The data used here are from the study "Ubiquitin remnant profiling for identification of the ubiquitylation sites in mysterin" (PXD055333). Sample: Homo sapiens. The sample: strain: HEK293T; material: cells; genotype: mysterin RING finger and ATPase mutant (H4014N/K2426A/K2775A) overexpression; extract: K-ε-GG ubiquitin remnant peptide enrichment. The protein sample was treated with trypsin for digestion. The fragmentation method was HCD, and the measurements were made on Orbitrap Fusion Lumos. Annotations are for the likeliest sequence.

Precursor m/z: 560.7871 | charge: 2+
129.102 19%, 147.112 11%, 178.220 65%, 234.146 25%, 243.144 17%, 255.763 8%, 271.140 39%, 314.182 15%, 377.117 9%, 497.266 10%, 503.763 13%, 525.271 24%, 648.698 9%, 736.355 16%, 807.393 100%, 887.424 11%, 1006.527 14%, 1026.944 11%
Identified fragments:
y1-H2O	129.102
y1	147.112
y2	234.146
b2	314.182
y8^2	525.271
y6	736.355
y7	807.393
b7	887.424
Top candidate: AK[+114.0429]AEEMLSK
Estimated confidence: 99%
Next best: none in contention
Error: +0.2 ppm
Matched intensity: 53%
Backbone bonds with an ion: 5 of 8
Protein match: Growth factor receptor-bound protein 2 (GRB2, P62993)
Location: 68-76
Protein's organism: Homo sapiens
Precursor neutral mass: 1119.560 Da